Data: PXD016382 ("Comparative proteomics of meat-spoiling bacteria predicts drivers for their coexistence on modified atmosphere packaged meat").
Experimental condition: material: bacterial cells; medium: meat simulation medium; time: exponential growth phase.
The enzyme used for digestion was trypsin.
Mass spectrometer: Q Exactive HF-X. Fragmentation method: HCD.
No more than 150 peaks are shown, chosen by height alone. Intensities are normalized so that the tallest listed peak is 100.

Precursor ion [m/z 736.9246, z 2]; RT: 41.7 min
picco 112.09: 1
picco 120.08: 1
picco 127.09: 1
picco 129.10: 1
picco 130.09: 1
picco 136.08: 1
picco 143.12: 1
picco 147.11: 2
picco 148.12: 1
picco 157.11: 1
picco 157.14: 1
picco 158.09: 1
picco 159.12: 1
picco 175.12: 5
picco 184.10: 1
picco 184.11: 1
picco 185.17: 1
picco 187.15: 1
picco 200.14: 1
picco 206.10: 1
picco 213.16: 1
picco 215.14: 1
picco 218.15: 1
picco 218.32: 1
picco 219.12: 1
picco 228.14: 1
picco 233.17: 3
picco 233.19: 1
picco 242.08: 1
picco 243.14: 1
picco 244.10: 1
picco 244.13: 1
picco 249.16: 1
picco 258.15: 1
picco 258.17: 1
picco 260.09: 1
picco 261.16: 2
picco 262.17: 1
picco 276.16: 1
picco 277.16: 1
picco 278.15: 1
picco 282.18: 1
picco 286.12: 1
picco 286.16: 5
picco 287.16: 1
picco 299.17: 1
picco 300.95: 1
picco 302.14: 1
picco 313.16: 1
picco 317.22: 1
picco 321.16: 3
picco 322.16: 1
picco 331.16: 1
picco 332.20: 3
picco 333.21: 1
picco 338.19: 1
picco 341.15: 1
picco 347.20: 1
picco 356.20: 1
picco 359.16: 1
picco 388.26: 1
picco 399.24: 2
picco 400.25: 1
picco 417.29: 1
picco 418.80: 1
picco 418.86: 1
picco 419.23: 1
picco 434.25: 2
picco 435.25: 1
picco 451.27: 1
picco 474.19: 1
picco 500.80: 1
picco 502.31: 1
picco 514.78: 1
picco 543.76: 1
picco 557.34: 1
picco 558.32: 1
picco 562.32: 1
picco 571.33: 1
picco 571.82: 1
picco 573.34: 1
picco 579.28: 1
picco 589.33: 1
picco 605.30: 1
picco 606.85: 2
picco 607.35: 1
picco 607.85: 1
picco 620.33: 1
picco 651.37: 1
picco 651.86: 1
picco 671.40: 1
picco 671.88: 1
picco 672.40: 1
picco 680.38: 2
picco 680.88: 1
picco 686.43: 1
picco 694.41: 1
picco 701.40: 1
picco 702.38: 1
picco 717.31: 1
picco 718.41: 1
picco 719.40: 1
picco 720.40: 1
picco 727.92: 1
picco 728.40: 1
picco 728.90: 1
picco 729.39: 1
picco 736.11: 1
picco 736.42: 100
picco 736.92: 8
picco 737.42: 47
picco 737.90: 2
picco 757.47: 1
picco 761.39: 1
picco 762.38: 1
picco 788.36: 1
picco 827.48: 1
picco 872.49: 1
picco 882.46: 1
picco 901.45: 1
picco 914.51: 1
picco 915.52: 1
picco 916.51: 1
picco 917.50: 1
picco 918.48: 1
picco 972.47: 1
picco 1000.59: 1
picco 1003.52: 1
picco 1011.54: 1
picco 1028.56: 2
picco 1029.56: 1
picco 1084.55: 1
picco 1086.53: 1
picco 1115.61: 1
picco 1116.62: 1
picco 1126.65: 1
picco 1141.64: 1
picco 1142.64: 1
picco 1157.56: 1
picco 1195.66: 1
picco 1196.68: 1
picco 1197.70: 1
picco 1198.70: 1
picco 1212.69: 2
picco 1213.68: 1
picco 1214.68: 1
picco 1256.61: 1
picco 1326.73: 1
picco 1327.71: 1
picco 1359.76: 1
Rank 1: IFALNSNRPLAEK
ID confidence: 0.99
Lower-ranked matches: -
Elemental formula: C66H109N19O19; Precursor error: +13.5 ppm; Share of listed intensity explained: 17%; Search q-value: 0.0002; Source protein: Ribose-phosphate pyrophosphokinase (prs, A0AAW9JZW1); Species: Carnobacterium maltaromaticum; Precursor neutral mass: 1471.835 Da; Order taken from the database: N7-R8, P9-L10
Ions assigned:
mz,ion
147.11,y1 +K
276.16,y2 +E
347.20,y3 +A
557.34,y5 +PL
827.48,y7 +NR
914.51,y8 +S
1028.56,y9 +N
514.78,y9^2+
1141.64,y10 +L
571.33,y10^2+
1212.69,y11 +A
606.85,y11^2+
1359.76,y12 +F
680.38,y12^2+
261.16,b2 +IF
332.20,b3 +A
916.51,b8
1126.65,b10 +PL
1197.70,b11 +A
1326.73,b12 +E
129.10,y1-H2O
130.09,y1-NH3
258.15,y2-H2O
1011.54,y9-NH3
562.32,y10-H2O^2+
1195.66,y11-NH3
671.88,y12-NH3^2+
233.17,a2
727.92,precursor-H2O^2+
728.40,precursor-NH3^2+
736.92,precursor^2+
282.18,internal PLA
299.17,internal ALN
112.09,immonium R-NH3
120.08,immonium F
148.12,y1 13C
262.17,b2 13C
333.21,b3 13C
607.35,y11^2+ 13C
607.85,y11^2+ 13C2
680.88,y12^2+ 13C
728.90,precursor-NH3^2+ 13C
915.52,y8 13C
1029.56,y9 13C
1142.64,y10 13C
1198.70,b11 13C
1213.68,y11 13C
1214.68,y11 13C2